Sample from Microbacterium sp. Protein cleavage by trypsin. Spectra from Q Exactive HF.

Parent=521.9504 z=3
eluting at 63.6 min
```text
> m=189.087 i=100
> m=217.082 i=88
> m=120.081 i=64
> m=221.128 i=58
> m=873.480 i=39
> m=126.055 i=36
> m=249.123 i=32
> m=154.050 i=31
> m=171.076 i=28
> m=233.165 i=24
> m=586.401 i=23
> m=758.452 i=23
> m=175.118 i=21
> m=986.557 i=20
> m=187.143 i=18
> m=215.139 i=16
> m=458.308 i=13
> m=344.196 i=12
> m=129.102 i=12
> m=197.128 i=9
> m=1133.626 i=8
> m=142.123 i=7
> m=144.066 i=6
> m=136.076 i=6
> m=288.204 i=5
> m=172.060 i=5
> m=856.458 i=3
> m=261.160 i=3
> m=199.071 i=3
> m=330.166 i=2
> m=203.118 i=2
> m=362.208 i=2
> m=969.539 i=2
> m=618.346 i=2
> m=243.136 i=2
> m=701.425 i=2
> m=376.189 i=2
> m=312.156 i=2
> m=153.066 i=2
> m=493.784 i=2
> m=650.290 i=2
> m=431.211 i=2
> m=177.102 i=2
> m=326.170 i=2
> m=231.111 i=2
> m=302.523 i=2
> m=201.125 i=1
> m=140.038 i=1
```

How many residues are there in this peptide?
Its length is 14 residues.

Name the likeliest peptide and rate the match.
SEITFIDGDKGILR, probability 0.99

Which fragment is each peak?
imm F at 120.081, y(1) at 175.118, int IT-CO at 187.143, a(2) at 189.087, int IT-H2O at 197.128, b(2)-H2O at 199.071, int IT at 215.139, b(2) at 217.082, int TF-CO at 221.128, int TF-H2O at 231.111, int FI-CO at 233.165, int EI at 243.136, int TF at 249.123, int FI at 261.160, y(2) at 288.204, b(3)-H2O at 312.156, b(3) at 330.166, int ITF-H2O at 344.196, int ITF at 362.208, b(4) at 431.211, y(4) at 458.308, y(9)^2 at 493.784, y(5) at 586.401, y(6) at 701.425, y(7) at 758.452, y(8)-NH3 at 856.458, y(8) at 873.480, y(9)-NH3 at 969.539, y(9) at 986.557, y(10) at 1133.626

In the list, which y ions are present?
y1, y2, y4, y5, y6, y7, y8, y9 and y10.

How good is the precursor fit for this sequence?
Calc. m/z 521.9508, error -0.7 ppm.

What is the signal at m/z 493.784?
Ion: y(9)^2. m/z: 493.784. Corresponds to the last 9 residues (IDGDKGILR), charge 2+.